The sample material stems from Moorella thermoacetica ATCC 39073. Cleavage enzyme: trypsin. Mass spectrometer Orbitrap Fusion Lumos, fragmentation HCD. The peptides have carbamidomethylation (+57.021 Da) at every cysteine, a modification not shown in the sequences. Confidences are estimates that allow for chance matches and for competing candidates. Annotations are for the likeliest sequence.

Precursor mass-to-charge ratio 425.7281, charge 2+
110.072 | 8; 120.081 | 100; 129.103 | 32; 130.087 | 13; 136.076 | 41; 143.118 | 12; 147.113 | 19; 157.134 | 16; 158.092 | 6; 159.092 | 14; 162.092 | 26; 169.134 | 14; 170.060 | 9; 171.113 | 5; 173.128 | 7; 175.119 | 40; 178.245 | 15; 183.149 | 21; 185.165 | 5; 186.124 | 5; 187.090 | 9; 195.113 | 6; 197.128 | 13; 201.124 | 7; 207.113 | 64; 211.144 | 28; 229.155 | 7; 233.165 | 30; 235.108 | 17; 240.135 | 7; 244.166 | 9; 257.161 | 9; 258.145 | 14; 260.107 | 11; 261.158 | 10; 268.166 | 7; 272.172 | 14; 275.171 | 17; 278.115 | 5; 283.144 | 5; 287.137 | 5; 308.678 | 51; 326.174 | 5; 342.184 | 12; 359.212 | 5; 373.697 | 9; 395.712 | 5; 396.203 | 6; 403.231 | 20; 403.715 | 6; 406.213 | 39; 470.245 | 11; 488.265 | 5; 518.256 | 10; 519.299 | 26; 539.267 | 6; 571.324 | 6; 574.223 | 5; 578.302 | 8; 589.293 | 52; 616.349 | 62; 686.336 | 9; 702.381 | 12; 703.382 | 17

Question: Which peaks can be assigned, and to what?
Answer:
147.113: y(1) +K
275.171: y(2) +Q
406.213: y(3) +M
519.299: y(4) +L
616.349: y(5) +P
308.678: y(5)^2+
703.382: y(6) +S
235.108: b(2) +FS
129.103: y(1)-H2O
130.087: y(1)-NH3
257.161: y(2)-H2O
258.145: y(2)-NH3
686.336: b(6)-H2O
207.113: a(2)
183.149: internal PL-CO
211.144: internal PL
260.107: internal MQ
342.184: internal PLM
470.245: internal PLMQ
120.081: imm F

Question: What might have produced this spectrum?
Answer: FSPLMQK
Confidence: 0.99
Alternative assignments: none close

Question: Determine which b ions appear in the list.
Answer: b2.

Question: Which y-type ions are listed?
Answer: y1, y2, y3, y4, y5 and y6.